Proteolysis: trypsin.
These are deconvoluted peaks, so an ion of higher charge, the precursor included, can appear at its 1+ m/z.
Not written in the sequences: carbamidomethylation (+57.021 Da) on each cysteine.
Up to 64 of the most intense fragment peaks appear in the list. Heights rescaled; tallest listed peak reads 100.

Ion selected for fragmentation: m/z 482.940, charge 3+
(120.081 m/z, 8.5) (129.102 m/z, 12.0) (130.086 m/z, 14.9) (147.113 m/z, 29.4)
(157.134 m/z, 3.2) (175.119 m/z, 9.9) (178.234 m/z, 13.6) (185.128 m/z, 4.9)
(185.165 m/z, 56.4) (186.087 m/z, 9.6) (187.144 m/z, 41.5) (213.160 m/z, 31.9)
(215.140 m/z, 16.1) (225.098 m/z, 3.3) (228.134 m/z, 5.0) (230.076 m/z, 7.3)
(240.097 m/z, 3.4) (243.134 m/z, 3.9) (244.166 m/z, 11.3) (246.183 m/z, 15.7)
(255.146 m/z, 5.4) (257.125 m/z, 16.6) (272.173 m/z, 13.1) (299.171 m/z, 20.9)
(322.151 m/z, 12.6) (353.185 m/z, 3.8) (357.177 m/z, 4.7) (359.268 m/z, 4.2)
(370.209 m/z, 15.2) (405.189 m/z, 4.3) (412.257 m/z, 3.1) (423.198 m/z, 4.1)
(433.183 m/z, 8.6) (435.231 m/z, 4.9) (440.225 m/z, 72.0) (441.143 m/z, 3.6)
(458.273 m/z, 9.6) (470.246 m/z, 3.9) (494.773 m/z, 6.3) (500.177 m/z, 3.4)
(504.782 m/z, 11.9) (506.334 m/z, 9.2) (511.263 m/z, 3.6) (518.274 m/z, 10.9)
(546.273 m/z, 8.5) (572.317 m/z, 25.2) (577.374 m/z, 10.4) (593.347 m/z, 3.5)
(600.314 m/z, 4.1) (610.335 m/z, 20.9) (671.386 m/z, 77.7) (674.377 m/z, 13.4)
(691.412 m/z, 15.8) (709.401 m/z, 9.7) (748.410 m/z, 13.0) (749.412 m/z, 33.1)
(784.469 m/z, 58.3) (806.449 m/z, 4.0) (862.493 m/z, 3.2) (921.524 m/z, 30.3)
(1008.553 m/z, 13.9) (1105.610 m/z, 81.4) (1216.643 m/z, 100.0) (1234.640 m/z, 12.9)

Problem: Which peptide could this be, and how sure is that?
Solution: VLEPSHIVNSVPR, confident

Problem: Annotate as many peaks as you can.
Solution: 175.12 = y1 | 185.17 = a2 | 213.16 = b2 | 215.14 = int(LE-CO) | 225.10 = int(SH) | 243.13 = int(LE) | 255.15 = y2-NH3 | 272.17 = y2 | 322.15 = int(PSH) | 458.27 = y4 | 504.78 = y9 2+ | 572.32 = y5 | 671.39 = y6 | 674.38 = y12 2+ | 784.47 = y7 | 921.52 = y8 | 1008.55 = y9 | 1105.61 = y10 | 1216.64 = y11-H2O | 1234.64 = y11

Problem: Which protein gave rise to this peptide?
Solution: Uncharacterized protein LOC113503897 (LOC113503897, A0A7E5WM74, Trichoplusia ni), residues 417 to 429.

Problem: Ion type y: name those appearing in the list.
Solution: y1, y2, y4, y5, y6, y7, y8, y9, y10, y11 and y12.